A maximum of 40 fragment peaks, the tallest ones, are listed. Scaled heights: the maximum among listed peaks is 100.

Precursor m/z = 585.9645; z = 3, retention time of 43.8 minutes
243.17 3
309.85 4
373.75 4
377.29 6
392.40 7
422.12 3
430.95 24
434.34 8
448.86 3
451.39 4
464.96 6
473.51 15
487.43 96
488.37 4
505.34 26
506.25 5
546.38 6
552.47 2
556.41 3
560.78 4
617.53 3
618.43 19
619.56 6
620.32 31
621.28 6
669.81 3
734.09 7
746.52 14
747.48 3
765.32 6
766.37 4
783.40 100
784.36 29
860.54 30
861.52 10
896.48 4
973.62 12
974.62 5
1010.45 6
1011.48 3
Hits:
#1 [+304.2054]-EALQNIYDQSDR	near certain, 99%
Modified residues: an iTRAQ 8-plex tag on the N-terminus
Intensity explained: 85%
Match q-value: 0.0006
Observed mass: 1754.872 Da
Residues the ladder does not order: A2-L3, D8-Q9, D11-R12
Fragment assignments: 377.29 y3 +SDR, 620.32 y5 +DQ, 783.40 y6 +Y, 392.40 y6^2, 896.48 y7 +I, 448.86 y7^2, 1010.45 y8 +N, 434.34 b1 +[+304.2054]-E, 618.43 b3 +AL, 746.52 b4 +Q, 860.54 b5 +N, 430.95 b5^2, 973.62 b6 +I, 487.43 b6^2, 734.09 b10^2, 505.34 y4 or b2, 619.56 b3 M+1, 621.28 y5 M+1, 747.48 b4 M+1, 784.36 y6 M+1, 861.52 b5 M+1, 974.62 b6 M+1, 1011.48 y8 M+1

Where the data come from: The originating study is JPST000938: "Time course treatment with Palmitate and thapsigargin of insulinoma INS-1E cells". Taxon: Rattus rattus. Recorded for this sample: material: INS-1E insulinoma cells; strain: INS-1E. The protein sample was treated with trypsin for digestion. Spectra from LTQ Orbitrap Velos, fragmentation method CID. Fragments were measured at unit resolution, so match them within 0.5 m/z.